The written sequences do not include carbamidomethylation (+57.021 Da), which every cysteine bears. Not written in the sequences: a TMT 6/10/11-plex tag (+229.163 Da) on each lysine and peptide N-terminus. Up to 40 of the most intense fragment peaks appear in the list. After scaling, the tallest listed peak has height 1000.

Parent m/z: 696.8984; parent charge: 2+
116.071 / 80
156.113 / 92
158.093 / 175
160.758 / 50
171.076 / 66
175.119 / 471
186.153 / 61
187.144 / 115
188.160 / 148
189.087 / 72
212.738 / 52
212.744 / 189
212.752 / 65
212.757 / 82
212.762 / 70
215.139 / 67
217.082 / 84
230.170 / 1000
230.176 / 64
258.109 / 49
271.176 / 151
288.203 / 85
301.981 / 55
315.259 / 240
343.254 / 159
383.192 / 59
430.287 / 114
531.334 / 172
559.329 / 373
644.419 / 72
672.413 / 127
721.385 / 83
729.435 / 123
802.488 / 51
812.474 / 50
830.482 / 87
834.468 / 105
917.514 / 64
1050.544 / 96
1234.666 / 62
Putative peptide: LSEIGTSSTLR
Assignment confidence: 99%
Runners-up: -
Precursor mass error: -0.0 ppm; Protein's organism: Drosophila melanogaster; Observed mass: 1391.782 Da; Order not shown by the fragments: S8-T9
Ions assigned:
116.071 / 80 ?
156.113 / 92 ?
158.093 / 175 y_1-NH3
160.758 / 50 ?
171.076 / 66 internal-TS-H2O
175.119 / 471 y_1
186.153 / 61 ?
187.144 / 115 internal-TL-CO
188.160 / 148 ?
189.087 / 72 internal-TS
212.738 / 52 ?
212.744 / 189 ?
212.752 / 65 ?
212.757 / 82 ?
212.762 / 70 ?
215.139 / 67 internal-TL
217.082 / 84 internal-SE
230.170 / 1000 whole tag
230.176 / 64 ?
258.109 / 49 ?
271.176 / 151 y_2-NH3
288.203 / 85 y_2
301.981 / 55 ?
315.259 / 240 a_1
343.254 / 159 b_1
383.192 / 59 ?
430.287 / 114 b_2
531.334 / 172 a_3
559.329 / 373 b_3
644.419 / 72 a_4
672.413 / 127 b_4
721.385 / 83 y_7
729.435 / 123 b_5
802.488 / 51 a_6
812.474 / 50 b_6-H2O
830.482 / 87 b_6
834.468 / 105 y_8
917.514 / 64 b_7
1050.544 / 96 y_10
1234.666 / 62 ?

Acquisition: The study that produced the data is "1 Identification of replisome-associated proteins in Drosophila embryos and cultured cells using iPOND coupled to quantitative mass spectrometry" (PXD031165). The sample is from Drosophila melanogaster. Sample conditions: material: whole embryos; time: 3-5 h after egg laying (post-MZT); extract: iPOND streptavidin pull-down of EdU-labelled nascent chromatin; multiplexed conditions: EdU pulse and thymidine chase replicates. Digested with trypsin. Fragmentation used: HCD.